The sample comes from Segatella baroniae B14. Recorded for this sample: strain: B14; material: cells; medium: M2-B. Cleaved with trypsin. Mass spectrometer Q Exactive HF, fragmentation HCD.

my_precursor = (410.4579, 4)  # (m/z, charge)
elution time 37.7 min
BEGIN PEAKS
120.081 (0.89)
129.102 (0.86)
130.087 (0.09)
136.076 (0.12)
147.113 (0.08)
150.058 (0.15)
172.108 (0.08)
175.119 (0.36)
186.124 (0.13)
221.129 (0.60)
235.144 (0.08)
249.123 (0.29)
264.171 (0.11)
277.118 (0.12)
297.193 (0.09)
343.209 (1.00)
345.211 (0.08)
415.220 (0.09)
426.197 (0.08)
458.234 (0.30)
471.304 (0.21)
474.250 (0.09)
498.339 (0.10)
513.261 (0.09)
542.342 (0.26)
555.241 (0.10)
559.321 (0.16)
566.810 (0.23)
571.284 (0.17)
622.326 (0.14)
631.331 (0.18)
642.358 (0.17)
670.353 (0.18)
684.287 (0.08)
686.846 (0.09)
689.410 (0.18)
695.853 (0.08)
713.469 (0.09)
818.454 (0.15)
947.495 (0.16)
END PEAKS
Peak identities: 175.119 [y1+], 343.209 [y3+], 172.108 [y3++], 471.304 [y4+], 542.342 [y5+], 689.410 [y6+], 345.211 [y6++], 818.454 [y7+], 947.495 [y8+], 474.250 [y8++], 566.810 [y10++], 631.331 [y11++], 695.853 [y12++], 513.261 [y13+++], 249.123 [b2+], 622.326 [y11-H2O++], 686.846 [y12-H2O++], 221.129 [a2+], 186.124 [int. GK], 277.118 [int. FE], 297.193 [int. AKP], 120.081 [immonium F]
First choice: TFEEGKEEFAKPAR (0.99)
Formula: C73H111N19O24
Explained intensity: 65%
Bond coverage: 11 of 13
Taxon: Segatella baroniae
Observed mass: 1637.802 Da
Order not shown by the fragments: G5-K6, P12-A13